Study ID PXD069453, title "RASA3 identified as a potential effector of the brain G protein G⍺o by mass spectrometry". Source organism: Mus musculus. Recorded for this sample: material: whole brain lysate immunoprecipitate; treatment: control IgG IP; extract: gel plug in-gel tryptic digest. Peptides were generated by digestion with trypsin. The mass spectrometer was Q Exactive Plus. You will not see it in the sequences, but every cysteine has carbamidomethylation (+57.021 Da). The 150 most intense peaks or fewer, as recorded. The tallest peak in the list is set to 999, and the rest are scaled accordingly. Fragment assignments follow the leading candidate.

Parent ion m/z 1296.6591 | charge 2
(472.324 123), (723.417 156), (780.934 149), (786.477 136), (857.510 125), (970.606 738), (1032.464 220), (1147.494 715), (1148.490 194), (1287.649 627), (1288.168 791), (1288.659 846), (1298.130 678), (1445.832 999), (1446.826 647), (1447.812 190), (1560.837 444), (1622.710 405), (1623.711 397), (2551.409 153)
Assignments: 472.324 -> y4, 723.417 -> y13²⁺, 780.934 -> y14²⁺, 786.477 -> y7, 857.510 -> y8, 970.606 -> y9, 1032.464 -> b9, 1147.494 -> b10, 1148.490 -> b10 M+1, 1287.649 -> precursor-H2O²⁺, 1288.168 -> precursor-NH3²⁺, 1288.659 -> precursor-NH3²⁺ M+1, 1445.832 -> y13, 1446.826 -> y13 M+1, 1560.837 -> y14, 1622.710 -> b14, 1623.711 -> b14 M+1
Peptide: EKEQLMASDDFGRDLASVQALLR
Confidence: probable
Modifications: none; Matched intensity: 88%; Bonds covered: 6 of 22; From protein: Spectrin alpha chain, non-erythrocytic 1 (Sptan1, P16546); Residues: 273-295; Neutral mass: 2591.304 Da; Residues whose order the peaks leave open: E1-D9, F11-D14, S17-Q19, A20-R23